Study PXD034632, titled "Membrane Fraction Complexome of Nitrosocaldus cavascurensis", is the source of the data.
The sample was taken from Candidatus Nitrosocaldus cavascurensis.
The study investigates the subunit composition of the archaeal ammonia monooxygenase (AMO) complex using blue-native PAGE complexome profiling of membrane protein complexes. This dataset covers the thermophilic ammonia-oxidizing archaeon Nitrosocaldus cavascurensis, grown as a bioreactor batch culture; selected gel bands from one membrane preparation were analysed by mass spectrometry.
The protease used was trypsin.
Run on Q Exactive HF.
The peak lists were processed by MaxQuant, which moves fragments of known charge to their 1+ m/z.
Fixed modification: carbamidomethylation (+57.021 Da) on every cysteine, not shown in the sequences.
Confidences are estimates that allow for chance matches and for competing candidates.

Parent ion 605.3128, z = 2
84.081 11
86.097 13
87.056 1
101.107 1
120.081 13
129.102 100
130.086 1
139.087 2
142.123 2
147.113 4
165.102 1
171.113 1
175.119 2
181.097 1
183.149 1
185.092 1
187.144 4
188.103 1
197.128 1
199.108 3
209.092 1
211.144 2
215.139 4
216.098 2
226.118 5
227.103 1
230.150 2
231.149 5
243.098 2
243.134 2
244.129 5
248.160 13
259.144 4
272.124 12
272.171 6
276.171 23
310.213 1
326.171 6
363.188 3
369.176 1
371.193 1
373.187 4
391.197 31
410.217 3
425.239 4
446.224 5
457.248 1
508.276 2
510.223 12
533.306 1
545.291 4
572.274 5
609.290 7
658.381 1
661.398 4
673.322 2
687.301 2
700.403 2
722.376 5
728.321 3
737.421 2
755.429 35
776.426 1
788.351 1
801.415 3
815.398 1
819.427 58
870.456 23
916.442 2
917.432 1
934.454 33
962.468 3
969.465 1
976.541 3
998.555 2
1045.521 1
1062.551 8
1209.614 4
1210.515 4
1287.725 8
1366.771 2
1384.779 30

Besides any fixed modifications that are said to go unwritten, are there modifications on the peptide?
Yes, the peptide has oxidation on M7.

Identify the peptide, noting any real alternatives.
#1 FKDPLVM(ox)DTK: 99%

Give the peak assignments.
147.113 -> y1, 248.160 -> y2, 363.188 -> y3, 510.223 -> y4, 609.290 -> y5, 722.376 -> y6, 819.427 -> y7, 410.217 -> y7 2+, 934.454 -> y8, 1062.551 -> y9, 276.171 -> b2, 391.197 -> b3, 700.403 -> b6, 962.468 -> b8, 129.102 -> y1-H2O, 130.086 -> y1-NH3, 230.150 -> y2-H2O, 446.224 -> y4-CH4SO, 545.291 -> y5-CH4SO, 658.381 -> y6-CH4SO, 755.429 -> y7-CH4SO, 801.415 -> y7-H2O, 870.456 -> y8-CH4SO, 916.442 -> y8-H2O, 917.432 -> y8-NH3, 998.555 -> y9-CH4SO, 259.144 -> b2-NH3, 373.187 -> b3-H2O, 1209.614 -> p, 183.149 -> int. PL-CO, 211.144 -> int. PL, 244.129 -> int. KD, 310.213 -> int. PLV, 326.171 -> int. DPL, 425.239 -> int. DPLV, 457.248 -> int. PLVM(ox), 572.274 -> int. PLVM(ox)D, 673.322 -> int. PLVM(ox)DT, 84.081 -> imm. K-NH3, 86.097 -> imm. L/I, 101.107 -> imm. K, 120.081 -> imm. F

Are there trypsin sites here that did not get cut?
Yes; the enzyme missed 1, after K2.

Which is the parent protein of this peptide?
DUF432 domain-containing protein (NCAV_1319, A0A2K5AS74), residues 89 to 98.

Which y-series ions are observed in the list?
y1, y2, y3, y4, y5, y6, y7, y8 and y9.